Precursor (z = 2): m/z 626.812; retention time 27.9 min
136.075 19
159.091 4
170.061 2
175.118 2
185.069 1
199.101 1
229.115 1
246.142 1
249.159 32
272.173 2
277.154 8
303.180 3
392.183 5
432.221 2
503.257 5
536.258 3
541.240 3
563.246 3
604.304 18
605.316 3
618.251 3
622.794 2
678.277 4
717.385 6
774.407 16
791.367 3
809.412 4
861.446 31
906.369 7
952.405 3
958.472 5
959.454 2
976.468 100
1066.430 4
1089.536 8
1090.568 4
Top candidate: YLDSGLTAEQR
Assignment confidence: 99%
Molecular formula: C53H85N15O20
Monoisotopic mass: 1251.6095 Da
Share of listed intensity explained: 82%
Cleavages seen: 10 of 10
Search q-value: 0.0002
Measured neutral mass: 1251.609 Da
Peak assignments:
136.075 19 immonium Y
159.091 4 unknown
170.061 2 unknown
175.118 2 y1
185.069 1 unknown
199.101 1 unknown
229.115 1 unknown
246.142 1 unknown
249.159 32 a2
272.173 2 unknown
277.154 8 b2
303.180 3 y2
392.183 5 b3
432.221 2 y3
503.257 5 y4
536.258 3 unknown
541.240 3 unknown
563.246 3 unknown
604.304 18 y5
605.316 3 unknown
618.251 3 unknown
622.794 2 unknown
678.277 4 unknown
717.385 6 y6
774.407 16 y7
791.367 3 unknown
809.412 4 unknown
861.446 31 y8
906.369 7 unknown
952.405 3 unknown
958.472 5 y9-H2O
959.454 2 y9-NH3
976.468 100 y9
1066.430 4 unknown
1089.536 8 y10
1090.568 4 unknown

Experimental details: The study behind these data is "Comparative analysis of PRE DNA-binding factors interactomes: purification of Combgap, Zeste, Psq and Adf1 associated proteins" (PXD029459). The sample derives from Drosophila melanogaster. Sample details: strain: S2 cells; material: nuclear extract; extract: immunoprecipitation eluate. Digestion of the proteins employed trypsin. The experiment used Orbitrap Fusion Lumos as its mass spectrometer.